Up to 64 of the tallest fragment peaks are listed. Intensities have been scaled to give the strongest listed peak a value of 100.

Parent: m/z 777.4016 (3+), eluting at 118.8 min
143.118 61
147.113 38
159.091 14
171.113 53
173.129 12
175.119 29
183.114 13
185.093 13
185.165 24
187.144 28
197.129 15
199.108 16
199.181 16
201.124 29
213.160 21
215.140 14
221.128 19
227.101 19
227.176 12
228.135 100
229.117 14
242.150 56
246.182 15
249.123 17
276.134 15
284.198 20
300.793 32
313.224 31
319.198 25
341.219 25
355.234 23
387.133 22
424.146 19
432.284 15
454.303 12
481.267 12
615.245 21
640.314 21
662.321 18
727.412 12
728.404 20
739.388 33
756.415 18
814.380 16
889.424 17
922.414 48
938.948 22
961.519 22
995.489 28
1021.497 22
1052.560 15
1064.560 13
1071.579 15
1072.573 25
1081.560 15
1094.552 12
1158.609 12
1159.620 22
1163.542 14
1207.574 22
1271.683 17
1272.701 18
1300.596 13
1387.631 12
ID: VAGLLVLNYSHDYNHW(+15.99)LATK
Confidence: medium, 65%
Could also be: VAGLLVLNYSHDYNH(+15.99)WLATK [very low, 10%]
Too few site-determining ions to place the modification firmly.
Precursor neutral mass: 2329.183 Da
Explained peaks (best match): y1 (147.113), y3 (319.198), y4 (432.284), y9 (1163.542), y10 (1300.596), y11 (1387.631), y14^2 (889.424), y15^2 (938.948), y16^2 (995.489), b2 (171.113), b3 (228.135), b4 (341.219), b5 (454.303), a2 (143.118), a4 (313.224), int AGL (242.150), int GLL (284.198), int AGLL (355.234), Imm-W (159.091)

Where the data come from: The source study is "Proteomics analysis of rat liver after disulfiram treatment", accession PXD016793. The sample was sourced from Rattus norvegicus. Conditions of this sample: strain: Sprague-Dawley; material: liver; treatment: disulfiram; dose: 100 mg/kg body weight; medium: standard diet; time: 12 weeks. The protease here was trypsin. Run on Q Exactive, fragmented with HCD.